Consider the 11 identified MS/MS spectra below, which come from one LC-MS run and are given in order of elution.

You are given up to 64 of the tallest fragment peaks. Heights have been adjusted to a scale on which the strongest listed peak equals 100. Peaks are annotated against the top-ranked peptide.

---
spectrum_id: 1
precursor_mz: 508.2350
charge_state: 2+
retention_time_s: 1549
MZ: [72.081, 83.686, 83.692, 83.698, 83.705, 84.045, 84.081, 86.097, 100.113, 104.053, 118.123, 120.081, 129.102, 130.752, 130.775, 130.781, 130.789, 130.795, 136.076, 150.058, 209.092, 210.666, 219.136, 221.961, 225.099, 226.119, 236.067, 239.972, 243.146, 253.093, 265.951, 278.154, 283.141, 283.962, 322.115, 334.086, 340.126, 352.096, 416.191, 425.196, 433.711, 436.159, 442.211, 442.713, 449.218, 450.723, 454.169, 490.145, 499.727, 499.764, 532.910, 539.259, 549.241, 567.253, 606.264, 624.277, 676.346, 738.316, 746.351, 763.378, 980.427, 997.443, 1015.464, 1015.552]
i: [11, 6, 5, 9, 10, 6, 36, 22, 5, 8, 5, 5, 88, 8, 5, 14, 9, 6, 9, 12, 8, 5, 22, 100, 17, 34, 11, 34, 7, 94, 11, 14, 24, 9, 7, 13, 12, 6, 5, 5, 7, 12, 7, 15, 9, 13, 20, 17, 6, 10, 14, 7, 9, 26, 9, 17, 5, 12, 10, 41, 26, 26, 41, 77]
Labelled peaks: {"y1 +M": 150.058, "y2 +K": 278.154, "y4 +GN": 449.218, "y6 +NI": 676.346, "y7 +S": 763.378, "y8++ +H": 450.723, "b2 +DH": 253.093, "b3 +S": 340.126, "b4 +N": 454.169, "b5 +I": 567.253, "b6 +G": 624.277, "b7 +N": 738.316, "b8++ +K": 433.711, "y7-NH3": 746.351, "y8-NH3++": 442.211, "b3-H2O": 322.115, "b4-H2O": 436.159, "b5-H2O": 549.241, "b6-H2O": 606.264, "b8-NH3++": 425.196, "a2": 225.099, "a5": 539.259, "precursor-NH3++": 499.727, "precursor": 1015.464, "immonium K-NH3": 84.081, "immonium L/I": 86.097, "immonium M": 104.053}
Sequences that fit:
- DHSNIGNKM: 99%
Species: Homo sapiens

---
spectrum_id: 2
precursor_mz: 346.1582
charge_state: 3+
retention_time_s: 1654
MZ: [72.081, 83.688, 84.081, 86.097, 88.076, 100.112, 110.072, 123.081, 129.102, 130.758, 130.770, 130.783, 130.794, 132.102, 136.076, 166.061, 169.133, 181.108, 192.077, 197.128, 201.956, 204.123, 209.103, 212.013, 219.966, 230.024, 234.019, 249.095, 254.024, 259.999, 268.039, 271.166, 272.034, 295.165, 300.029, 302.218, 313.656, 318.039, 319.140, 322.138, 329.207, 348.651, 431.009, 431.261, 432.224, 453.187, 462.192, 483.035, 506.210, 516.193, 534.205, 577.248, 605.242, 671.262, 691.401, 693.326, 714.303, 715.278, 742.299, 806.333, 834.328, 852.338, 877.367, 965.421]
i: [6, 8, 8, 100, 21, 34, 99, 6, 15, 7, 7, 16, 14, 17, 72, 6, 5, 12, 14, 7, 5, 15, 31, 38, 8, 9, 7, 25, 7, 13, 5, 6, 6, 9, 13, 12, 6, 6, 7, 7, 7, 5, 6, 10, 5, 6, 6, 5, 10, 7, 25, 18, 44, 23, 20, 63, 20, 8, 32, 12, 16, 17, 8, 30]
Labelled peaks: {"y1 +L": 132.102, "y2 +Y": 295.165, "y3 +H": 432.224, "y5++ +GH": 313.656, "y8 +HSD": 965.421, "b2 +AH": 209.103, "b6": 605.242, "b7 +H": 742.299, "b8++ +Y": 453.187, "a2": 181.108, "a6": 577.248, "a7": 714.303, "immonium L/I": 86.097, "immonium H": 110.072, "immonium Y": 136.076}
Sequences that fit:
- AHSDGHHYL: 99%
Species: Homo sapiens

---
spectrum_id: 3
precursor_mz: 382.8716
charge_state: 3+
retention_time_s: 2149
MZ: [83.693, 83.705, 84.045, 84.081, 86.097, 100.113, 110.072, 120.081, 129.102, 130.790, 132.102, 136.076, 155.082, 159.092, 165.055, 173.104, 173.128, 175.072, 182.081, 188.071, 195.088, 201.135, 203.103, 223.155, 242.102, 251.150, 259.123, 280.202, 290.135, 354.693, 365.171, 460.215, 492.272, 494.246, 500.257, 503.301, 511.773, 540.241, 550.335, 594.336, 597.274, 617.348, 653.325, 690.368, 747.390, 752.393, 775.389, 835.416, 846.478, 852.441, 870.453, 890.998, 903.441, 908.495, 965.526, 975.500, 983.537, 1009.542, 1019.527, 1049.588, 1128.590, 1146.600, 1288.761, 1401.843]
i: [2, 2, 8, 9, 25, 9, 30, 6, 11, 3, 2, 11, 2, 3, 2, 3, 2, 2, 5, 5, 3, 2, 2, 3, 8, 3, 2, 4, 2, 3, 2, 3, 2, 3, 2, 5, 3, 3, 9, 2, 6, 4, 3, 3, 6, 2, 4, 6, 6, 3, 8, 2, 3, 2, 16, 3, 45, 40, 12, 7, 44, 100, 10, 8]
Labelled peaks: {"y1 +Y": 182.081, "y4 +VRL": 550.335, "y6 +SD": 752.393, "y7 +R": 908.495, "y8 +T": 1009.542, "b5": 597.274, "b7 +VR": 852.441, "b8 +L": 965.526, "b5-H2O++": 290.135, "b7-NH3": 835.416, "precursor": 1146.600, "TRSD internal": 460.215, "immonium L/I": 86.097, "immonium H": 110.072, "immonium Y": 136.076}
Sequences that fit:
- HTRSDVRLY: 99%
Species: Homo sapiens

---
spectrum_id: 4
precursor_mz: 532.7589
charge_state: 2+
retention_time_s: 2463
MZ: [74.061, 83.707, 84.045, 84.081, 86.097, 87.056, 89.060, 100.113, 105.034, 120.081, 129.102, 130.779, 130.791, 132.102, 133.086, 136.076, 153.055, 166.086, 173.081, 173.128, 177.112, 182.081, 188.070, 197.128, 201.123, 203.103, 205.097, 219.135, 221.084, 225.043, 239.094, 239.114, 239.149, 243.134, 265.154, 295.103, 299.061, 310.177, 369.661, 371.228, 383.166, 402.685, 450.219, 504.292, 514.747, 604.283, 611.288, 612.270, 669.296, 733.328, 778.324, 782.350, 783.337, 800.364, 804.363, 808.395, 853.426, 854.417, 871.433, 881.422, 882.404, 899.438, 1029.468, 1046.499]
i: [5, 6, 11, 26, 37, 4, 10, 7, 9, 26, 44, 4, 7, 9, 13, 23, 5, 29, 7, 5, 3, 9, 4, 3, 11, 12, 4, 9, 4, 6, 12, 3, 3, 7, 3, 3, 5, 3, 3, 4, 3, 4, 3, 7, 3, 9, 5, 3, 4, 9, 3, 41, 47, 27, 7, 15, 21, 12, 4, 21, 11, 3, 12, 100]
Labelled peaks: {"y1 +F": 166.086, "y2 +V": 265.154, "y7": 808.395, "b7": 800.364, "b8 +V": 899.438, "b8++": 450.219, "b2-H2O": 239.114, "b5-H2O": 611.288, "b5-NH3": 612.270, "b6-NH3": 669.296, "b7-H2O": 782.350, "b7-NH3": 783.337, "b8-H2O": 881.422, "b8-NH3": 882.404, "a8": 871.433, "immonium T": 74.061, "immonium Q-NH3": 84.045, "immonium N": 87.056, "immonium F": 120.081}
Sequences that fit:
- QQTRDGNVF: 90%
Species: Homo sapiens

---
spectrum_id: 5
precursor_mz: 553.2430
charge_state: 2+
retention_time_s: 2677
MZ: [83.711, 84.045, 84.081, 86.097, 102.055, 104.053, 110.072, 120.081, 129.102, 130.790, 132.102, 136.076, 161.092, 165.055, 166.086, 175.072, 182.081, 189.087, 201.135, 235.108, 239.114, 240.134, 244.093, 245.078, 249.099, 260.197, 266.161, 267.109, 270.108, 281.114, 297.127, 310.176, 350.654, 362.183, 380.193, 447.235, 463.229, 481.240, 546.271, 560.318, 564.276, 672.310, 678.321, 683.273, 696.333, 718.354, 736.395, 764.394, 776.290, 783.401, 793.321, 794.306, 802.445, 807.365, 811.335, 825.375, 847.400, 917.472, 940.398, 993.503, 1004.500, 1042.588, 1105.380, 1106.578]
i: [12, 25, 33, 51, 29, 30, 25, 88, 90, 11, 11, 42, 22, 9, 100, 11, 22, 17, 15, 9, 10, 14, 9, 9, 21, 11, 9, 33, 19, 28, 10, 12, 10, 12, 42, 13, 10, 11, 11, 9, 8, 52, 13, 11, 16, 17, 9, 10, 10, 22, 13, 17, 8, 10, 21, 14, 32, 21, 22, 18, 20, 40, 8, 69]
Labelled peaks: {"y1 +F": 166.086, "y2 +D": 281.114, "b2 +EH": 267.109, "b3 +I": 380.193, "b4 +T": 481.240, "b6 +TN": 696.333, "b7 +E": 825.375, "b8 +D": 940.398, "b2-H2O": 249.099, "b3-H2O": 362.183, "b4-H2O": 463.229, "b5-H2O": 564.276, "b6-H2O": 678.321, "b7-H2O": 807.365, "a1": 102.055, "a2": 239.114, "immonium E-H2O": 84.045, "immonium L/I": 86.097, "immonium H": 110.072, "immonium F": 120.081}
Sequences that fit:
- EHITTNEDF: 99%
Species: Homo sapiens
Probably co-isolated: TSDELLHKY (2+, m/z 553.28): y1 182.081, b2 189.087, y2 310.176, y3 447.235, y4 560.318, y6 802.445, y7 917.472, y8 1004.500

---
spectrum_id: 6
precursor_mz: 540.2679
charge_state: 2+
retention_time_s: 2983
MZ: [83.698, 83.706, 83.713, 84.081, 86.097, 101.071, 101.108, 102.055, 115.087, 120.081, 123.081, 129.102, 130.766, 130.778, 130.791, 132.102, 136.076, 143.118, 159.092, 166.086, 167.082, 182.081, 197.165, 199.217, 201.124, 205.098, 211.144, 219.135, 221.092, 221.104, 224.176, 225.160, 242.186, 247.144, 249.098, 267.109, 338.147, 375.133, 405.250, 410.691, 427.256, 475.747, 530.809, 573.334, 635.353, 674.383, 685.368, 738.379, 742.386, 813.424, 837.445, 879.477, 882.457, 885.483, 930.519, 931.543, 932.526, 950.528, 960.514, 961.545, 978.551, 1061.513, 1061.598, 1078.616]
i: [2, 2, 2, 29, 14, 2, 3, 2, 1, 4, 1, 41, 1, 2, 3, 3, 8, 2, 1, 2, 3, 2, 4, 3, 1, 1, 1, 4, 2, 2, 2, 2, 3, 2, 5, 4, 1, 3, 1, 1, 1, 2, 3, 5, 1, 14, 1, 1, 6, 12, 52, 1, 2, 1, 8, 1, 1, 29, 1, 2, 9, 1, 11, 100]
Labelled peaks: {"y1 +F": 166.086, "y5": 685.368, "y6 +G": 742.386, "y7 +A": 813.424, "y8++ +H": 475.747, "b2 +EH": 267.109, "b3 +A": 338.147, "b2-H2O": 249.098, "a1": 102.055, "immonium F": 120.081, "immonium Y": 136.076}
Sequences that fit:
- EHAGVRTYF: 90%
Species: Homo sapiens

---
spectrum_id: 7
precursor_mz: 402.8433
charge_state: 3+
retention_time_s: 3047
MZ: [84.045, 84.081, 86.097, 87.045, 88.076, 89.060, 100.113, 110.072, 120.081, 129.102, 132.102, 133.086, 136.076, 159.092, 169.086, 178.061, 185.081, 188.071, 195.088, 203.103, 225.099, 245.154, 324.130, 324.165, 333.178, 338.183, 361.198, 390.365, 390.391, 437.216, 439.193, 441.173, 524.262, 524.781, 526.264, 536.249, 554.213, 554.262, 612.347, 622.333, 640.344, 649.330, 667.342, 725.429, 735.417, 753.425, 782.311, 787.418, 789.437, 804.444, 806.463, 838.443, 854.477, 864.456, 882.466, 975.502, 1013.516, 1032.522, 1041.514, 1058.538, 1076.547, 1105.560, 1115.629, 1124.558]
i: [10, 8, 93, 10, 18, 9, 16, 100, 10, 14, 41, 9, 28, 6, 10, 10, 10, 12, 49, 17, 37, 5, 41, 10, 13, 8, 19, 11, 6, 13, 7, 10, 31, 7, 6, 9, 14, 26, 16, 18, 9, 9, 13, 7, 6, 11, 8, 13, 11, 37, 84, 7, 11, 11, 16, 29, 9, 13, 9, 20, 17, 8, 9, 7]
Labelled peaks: {"y2 +RW": 361.198, "y3 +Y": 524.262, "b2 +SH": 225.099, "b3 +V": 324.165, "b4 +D": 439.193, "immonium E-H2O": 84.045, "immonium H": 110.072, "immonium Y": 136.076, "immonium W": 159.092}
Sequences that fit:
- SHVDDEYRW: 99%
Species: Homo sapiens

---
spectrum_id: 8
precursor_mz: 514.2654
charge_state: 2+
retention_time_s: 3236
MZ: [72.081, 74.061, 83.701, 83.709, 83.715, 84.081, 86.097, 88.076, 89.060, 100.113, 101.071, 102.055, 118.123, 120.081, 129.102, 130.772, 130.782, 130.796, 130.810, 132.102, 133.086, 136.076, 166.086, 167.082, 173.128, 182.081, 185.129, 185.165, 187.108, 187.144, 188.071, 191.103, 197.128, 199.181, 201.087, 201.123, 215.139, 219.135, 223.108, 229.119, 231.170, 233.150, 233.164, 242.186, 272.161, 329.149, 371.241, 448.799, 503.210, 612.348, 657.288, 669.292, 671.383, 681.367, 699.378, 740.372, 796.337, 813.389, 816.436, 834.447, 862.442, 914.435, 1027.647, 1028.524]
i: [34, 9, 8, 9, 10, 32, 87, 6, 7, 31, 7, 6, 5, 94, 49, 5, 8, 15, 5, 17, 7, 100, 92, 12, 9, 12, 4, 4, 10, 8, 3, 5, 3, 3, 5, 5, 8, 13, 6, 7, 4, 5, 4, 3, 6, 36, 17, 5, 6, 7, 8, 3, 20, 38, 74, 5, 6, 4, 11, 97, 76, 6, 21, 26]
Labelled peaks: {"y1 +F": 166.086, "y2 +Y": 329.149, "y4 +SS": 503.210, "y6 +PG": 657.288, "y7 +R": 813.389, "y8 +T": 914.435, "b2 +LT": 215.139, "b3 +R": 371.241, "b6 +PGS": 612.348, "b7 +S": 699.378, "b8 +Y": 862.442, "b2-H2O": 197.128, "b7-H2O": 681.367, "a2": 187.144, "a7": 671.383, "a8": 834.447, "immonium T": 74.061, "immonium L/I": 86.097, "immonium F": 120.081, "immonium Y": 136.076}
Sequences that fit:
- LTRPGSSYF: 99%
Species: Homo sapiens

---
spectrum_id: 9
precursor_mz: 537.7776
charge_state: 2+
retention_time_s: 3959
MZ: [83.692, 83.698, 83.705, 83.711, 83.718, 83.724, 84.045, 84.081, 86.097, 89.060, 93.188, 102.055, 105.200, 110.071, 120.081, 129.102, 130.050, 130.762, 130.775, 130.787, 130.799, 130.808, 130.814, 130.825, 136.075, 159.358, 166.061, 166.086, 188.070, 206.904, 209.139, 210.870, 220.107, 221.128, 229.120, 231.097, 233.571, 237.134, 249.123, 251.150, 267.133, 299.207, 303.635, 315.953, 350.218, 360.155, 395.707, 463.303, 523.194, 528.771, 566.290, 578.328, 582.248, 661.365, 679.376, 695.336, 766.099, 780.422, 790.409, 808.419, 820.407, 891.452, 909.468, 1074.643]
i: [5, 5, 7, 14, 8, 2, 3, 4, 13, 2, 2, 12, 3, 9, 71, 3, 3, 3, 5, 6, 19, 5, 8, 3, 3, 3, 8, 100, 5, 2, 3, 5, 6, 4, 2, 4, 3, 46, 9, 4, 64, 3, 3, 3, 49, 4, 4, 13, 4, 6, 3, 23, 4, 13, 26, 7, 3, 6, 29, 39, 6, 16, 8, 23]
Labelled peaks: {"y1 +F": 166.086, "y2 +T": 267.133, "b2 +VH": 237.134, "b3 +I": 350.218, "b4 +L": 463.303, "b5 +D": 578.328, "b6 +T": 679.376, "b7 +E": 808.419, "b8 +T": 909.468, "y2-H2O": 249.123, "y7-H2O": 820.407, "b6-H2O": 661.365, "b7-H2O": 790.409, "b7-H2O++": 395.707, "b8-H2O": 891.452, "a2": 209.139, "a7": 780.422, "precursor-H2O++": 528.771, "LD internal": 229.120, "TE internal": 231.097, "HI internal": 251.150, "immonium E-H2O": 84.045, "immonium L/I": 86.097, "immonium E": 102.055, "immonium H": 110.071, "immonium F": 120.081}
Sequences that fit:
- VHILDTETF: 99%
Species: Homo sapiens

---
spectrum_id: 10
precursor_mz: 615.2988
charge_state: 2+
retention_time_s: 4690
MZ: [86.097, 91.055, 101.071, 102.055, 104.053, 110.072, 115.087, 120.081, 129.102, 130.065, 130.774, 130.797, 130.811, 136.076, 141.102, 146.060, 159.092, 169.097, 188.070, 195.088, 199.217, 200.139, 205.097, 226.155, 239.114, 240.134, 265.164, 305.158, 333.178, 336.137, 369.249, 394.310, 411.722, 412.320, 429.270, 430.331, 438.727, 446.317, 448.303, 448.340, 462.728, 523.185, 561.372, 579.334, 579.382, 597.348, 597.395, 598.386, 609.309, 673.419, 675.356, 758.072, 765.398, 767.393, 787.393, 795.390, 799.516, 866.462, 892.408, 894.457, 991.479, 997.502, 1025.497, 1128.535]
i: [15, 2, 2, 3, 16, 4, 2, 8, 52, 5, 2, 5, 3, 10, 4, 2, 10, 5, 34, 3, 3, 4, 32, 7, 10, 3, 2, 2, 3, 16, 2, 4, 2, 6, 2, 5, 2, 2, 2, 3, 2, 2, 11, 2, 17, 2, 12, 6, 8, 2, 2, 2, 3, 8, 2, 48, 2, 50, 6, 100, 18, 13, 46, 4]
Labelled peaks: {"y1 +W": 205.097, "y2 +M": 336.137, "y6": 892.408, "y7 +V": 991.479, "y8 +H": 1128.535, "b2 +TH": 239.114, "b5 +VRD": 609.309, "b5++": 305.158, "b6 +W": 795.390, "b7 +V": 894.457, "b8 +M": 1025.497, "b7-H2O++": 438.727, "a6": 767.393, "a7": 866.462, "a8": 997.502, "immonium M": 104.053, "immonium H": 110.072, "immonium W": 159.092}
Sequences that fit:
- THVRDWVMW: 99%
Species: Homo sapiens

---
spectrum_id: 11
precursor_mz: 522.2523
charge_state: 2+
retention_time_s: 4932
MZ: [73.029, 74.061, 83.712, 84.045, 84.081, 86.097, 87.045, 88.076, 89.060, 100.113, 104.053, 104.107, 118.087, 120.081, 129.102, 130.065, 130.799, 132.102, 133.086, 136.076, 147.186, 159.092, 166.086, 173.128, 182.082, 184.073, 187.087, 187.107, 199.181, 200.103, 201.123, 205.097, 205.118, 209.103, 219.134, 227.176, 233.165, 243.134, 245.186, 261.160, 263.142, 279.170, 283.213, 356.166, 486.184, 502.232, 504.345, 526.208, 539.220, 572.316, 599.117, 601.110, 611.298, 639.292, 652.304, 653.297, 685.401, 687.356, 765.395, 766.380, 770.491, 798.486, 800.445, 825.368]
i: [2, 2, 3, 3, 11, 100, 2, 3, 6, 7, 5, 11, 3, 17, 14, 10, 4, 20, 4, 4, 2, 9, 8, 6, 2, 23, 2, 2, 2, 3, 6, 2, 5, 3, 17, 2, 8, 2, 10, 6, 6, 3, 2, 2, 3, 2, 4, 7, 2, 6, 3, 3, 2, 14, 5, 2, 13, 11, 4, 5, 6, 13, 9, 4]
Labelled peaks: {"y1 +L": 132.102, "y2 +S": 219.134, "b2 +AH": 209.103, "b5 +EGM": 526.208, "b6 +I": 639.292, "b7 +W": 825.368, "y2-H2O": 201.123, "a6": 611.298, "immonium E-H2O": 84.045, "immonium L/I": 86.097, "immonium M": 104.053, "immonium W": 159.092}
Sequences that fit:
- AHEGMIWSL: 99%
Species: Homo sapiens

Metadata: organism=Homo sapiens. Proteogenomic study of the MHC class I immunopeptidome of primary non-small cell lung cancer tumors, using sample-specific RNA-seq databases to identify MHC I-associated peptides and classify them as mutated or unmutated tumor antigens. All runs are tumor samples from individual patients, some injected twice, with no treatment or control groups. Was there a digestion step? No, the peptides were measured without protease treatment. Analysis was carried out on orbitrap.